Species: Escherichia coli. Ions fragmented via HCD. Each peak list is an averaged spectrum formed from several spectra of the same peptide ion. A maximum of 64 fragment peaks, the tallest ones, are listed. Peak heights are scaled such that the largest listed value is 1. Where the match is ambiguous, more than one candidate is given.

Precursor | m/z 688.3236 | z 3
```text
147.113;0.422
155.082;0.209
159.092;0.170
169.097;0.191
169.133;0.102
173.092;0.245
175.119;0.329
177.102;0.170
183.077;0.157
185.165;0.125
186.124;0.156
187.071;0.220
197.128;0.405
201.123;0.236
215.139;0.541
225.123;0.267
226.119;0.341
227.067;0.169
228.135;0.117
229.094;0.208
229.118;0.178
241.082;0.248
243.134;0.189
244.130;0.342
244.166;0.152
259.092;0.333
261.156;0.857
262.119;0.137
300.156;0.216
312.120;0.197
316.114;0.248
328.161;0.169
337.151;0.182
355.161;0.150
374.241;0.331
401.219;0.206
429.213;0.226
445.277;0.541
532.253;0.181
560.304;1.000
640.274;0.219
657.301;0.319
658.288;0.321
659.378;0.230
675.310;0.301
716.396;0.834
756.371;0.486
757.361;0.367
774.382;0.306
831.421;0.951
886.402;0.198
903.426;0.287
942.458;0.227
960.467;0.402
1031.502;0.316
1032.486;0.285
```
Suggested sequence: ELGFNNVEEAEDGVDALNK
How sure: near certain, 99%
Modifications: none
Explained intensity: 74%
Backbone bonds with an ion: 15 of 18
Taxon: Escherichia coli
Peak labels:
- y1, 147.11
- DA internal, 187.07
- VE-CO internal, 201.12
- a2, 215.14
- b2-H2O, 225.12
- LN internal, 228.14
- NN internal, 229.09
- VE internal, 229.12
- EE-H2O internal, 241.08
- b2, 243.13
- y2-NH3, 244.13
- EE internal, 259.09
- y2, 261.16
- FN internal, 262.12
- b3, 300.16
- AED internal, 316.11
- NNV internal, 328.16
- y3, 374.24
- b4-H2O, 429.21
- y4, 445.28
- y5, 560.30
- b6-H2O, 657.30
- b6-NH3, 658.29
- y6, 659.38
- b6, 675.31
- y7, 716.40
- b7-H2O, 756.37
- b7-H2O isotope, 757.36
- b7, 774.38
- y8, 831.42
- b8-NH3, 886.40
- b8, 903.43
- y9-H2O, 942.46
- y9, 960.47
- y10, 1031.50